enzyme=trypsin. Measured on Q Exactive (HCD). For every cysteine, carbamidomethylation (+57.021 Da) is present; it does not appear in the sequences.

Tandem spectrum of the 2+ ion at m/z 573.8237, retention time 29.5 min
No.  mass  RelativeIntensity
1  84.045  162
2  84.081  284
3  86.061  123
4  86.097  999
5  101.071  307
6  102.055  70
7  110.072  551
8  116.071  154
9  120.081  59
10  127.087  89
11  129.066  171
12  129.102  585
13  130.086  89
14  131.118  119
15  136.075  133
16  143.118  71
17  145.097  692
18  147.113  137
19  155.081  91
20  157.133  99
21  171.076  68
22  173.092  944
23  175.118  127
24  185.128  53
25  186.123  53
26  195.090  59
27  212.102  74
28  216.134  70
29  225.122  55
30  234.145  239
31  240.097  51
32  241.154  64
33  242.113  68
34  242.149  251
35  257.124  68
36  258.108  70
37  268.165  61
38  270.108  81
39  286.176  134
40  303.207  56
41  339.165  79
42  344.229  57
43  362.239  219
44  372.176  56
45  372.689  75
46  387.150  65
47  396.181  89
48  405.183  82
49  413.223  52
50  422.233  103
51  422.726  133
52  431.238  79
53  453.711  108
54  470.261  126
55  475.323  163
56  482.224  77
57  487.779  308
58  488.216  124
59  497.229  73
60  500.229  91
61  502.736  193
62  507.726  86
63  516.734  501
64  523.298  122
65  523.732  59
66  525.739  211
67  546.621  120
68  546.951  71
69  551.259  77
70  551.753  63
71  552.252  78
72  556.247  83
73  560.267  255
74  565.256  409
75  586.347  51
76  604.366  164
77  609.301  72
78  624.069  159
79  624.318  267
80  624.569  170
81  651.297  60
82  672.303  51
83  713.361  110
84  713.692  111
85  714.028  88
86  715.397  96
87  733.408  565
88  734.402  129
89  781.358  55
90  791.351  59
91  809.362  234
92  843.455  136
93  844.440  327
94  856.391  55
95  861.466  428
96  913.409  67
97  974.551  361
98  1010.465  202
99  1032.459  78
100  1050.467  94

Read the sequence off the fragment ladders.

The 2+ precursor at m/z 573.8237 corresponds to a neutral mass of 1145.633 Da.

y series, C-terminal residue first, counted from water plus a proton (19.018):
y1 147.113: +128.095 = K
y2 234.145: +87.032 = S
y3 362.239: +128.094 = K
y4 475.323: +113.084 = L/I
y5 604.366: +129.043 = E
y6 733.408: +129.042 = E
y7 861.466: +128.058 = Q
y8 974.551: +113.085 = L/I
Gap between the last y ion and the whole peptide (MH+): 172.09 = a gap that fits A + T (order open)

b ladder, read from the N-terminal end, beginning with a proton (1.007):
b2 173.092: +172.085 = a gap that fits A + T (order open)
b3 286.176: +113.084 = L/I

Together the steps give (172.085 Da)LQEELKSK, with each open stretch written as its mass. Mass does not tell L from I, so L stands for either.

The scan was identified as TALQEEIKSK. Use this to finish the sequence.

Gap 172.085 -> TA (172.085)
Whole peptide: calculated 1145.629 Da, measured 1145.633.

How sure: 99%
Ions assigned: 147.113 is y1, 234.145 is y2, 362.239 is y3, 475.323 is y4, 604.366 is y5, 733.408 is y6, 861.466 is y7, 431.238 is y7 2+, 974.551 is y8, 487.779 is y8 2+, 523.298 is y9 2+, 173.092 is b2, 286.176 is b3, 129.102 is y1-H2O, 130.086 is y1-NH3, 216.134 is y2-H2O, 344.229 is y3-H2O, 715.397 is y6-H2O, 843.455 is y7-H2O, 844.440 is y7-NH3, 422.233 is y7-H2O 2+, 422.726 is y7-NH3 2+, 155.081 is b2-H2O, 268.165 is b3-H2O, 145.097 is a2, 157.133 is int AL-CO, 185.128 is int AL, 240.097 is int QE-H2O, 242.149 is int LQ, 258.108 is int QE, 372.176 is int EEI, 387.150 is int QEE, 84.045 is Imm-E-H2O, 84.081 is Imm-K-NH3, 86.097 is Imm-L/I, 101.071 is Imm-Q, 102.055 is Imm-E